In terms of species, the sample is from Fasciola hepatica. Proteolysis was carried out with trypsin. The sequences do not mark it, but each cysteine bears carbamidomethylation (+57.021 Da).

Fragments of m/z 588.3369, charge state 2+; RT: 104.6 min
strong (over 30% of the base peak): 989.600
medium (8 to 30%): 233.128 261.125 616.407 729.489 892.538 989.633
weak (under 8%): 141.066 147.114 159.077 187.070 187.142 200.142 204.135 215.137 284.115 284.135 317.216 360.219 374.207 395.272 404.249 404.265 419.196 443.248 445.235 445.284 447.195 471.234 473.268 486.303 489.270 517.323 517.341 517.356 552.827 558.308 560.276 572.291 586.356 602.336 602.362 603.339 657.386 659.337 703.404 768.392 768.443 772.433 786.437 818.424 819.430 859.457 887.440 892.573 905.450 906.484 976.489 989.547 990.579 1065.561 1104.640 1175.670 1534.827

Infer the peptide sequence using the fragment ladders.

Neutral precursor mass: 1174.659 Da, from m/z 588.3369 at charge 2+.

For the y series, read from the C-terminus and start from water plus a proton (19.018):
y1 147.114: +128.096 = K
y2 204.135: +57.021 = G
y3 317.216: +113.081 = L/I
y4 404.249: +87.033 = S
y5 517.341: +113.092 = L/I
y6 616.407: +99.066 = V
y7 729.489: +113.082 = L/I
y8 892.538: +163.049 = Y
y9 989.600: +97.062 = P
y10 1104.640: +115.040 = D
From the final y ion to the whole peptide (MH+): 71.03 = A

Here is the b series, read from the N-terminus and starting from a proton (1.007):
b? 187.070: +186.063 = a mass that would fit W, or A + D, or E + G
b? 447.195: +260.125 = a mass that would fit L/I + M(+15.99), or P + Y
b? 560.276: +113.081 = L/I
b? 659.337: +99.061 = V
b? 772.433: +113.096 = L/I
b? 859.457: +87.024 = S
The whole peptide (MH+ - H2O) lies 298.20 above the last b ion, matching a gap, not read here

Answer: the peptide is ADPYLVLSLGK, with calculated mass 1174.660 Da. Telling L from I takes more than these masses.

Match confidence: 99%
Annotation:
- y1, 147.114
- a2, 159.077
- b2, 187.070
- y2, 204.135
- internal PY-CO, 233.128
- internal PY, 261.125
- y3, 317.216
- internal PYL, 374.207
- y4, 404.249
- a4, 419.196
- b4, 447.195
- y9-H2O++, 486.303
- y5, 517.341
- y10++, 552.827
- b5, 560.276
- y6, 616.407
- b6, 659.337
- y7, 729.489
- b7, 772.433
- b8, 859.457
- y8, 892.538
- y9, 989.600
- y10, 1104.640
- parent, 1175.670